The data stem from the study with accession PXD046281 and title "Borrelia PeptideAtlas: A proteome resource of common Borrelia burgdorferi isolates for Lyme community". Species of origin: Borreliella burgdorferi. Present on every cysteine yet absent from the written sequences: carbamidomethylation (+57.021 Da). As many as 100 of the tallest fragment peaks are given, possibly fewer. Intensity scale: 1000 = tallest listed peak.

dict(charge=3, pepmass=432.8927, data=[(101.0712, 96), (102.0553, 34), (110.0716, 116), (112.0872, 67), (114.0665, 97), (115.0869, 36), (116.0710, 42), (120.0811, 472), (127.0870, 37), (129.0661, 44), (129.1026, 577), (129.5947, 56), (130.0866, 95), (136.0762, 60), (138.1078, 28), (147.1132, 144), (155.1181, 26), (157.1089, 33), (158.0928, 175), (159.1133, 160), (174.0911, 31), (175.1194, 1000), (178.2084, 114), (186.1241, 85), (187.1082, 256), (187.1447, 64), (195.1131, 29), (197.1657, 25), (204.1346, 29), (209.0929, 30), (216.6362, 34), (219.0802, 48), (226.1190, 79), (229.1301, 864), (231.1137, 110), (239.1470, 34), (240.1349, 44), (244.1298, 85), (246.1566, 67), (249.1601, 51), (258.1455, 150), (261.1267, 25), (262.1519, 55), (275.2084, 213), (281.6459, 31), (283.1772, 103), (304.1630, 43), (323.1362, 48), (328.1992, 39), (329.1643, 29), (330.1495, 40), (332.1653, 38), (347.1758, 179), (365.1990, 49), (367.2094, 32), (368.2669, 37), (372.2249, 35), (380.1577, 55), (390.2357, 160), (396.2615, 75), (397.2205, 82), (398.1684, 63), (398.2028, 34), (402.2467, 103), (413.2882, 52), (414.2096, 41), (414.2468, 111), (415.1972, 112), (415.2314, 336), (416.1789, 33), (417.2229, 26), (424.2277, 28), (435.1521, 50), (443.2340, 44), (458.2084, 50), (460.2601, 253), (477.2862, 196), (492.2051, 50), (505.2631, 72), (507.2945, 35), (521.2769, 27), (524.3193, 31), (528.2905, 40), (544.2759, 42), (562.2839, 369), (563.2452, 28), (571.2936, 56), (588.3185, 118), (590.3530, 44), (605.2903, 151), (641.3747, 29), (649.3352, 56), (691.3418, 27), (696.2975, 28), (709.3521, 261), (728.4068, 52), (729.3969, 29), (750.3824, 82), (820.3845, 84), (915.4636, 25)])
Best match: KAM[Oxidation]LQFGDDKK
Confidence in the match: 99%
Mods: oxidation on M3
Chemical formula: C56H93N15O18S
Calculated mass: 1295.6544 Da
Share of listed intensity explained: 41%
Explained peaks:
ion	m/z
y1-H2O	129.1026
imm. F	120.0811
y5	562.2839
y6	709.3521
y3-NH3(2+)	187.1082
b4	460.2601
y2	275.2084
b3	347.1758
y3	390.2357
y1	147.1132
b5	588.3185
b3-CH4SO	283.1772
imm. Q	101.0712
y1-NH3	130.0866
y4-H2O(2+)	244.1298
y7-NH3	820.3845
b4-CH4SO	396.2615
y4	505.2631
y2-NH3(2+)	129.5947
b5-NH3	571.2936
b7-CH4SO	728.4068
internal-FGDD	435.1521
b4-NH3	443.2340
y5-H2O	544.2759
b3-NH3	330.1495
internal-AM[Oxidation]L	332.1653
y3-H2O	372.2249
internal-GDDK	416.1789
b3(2+)	174.0911
b5-CH4SO	524.3193
y5(2+)	281.6459
b3-H2O	329.1643
y2(2+)	138.1078
y6-H2O	691.3418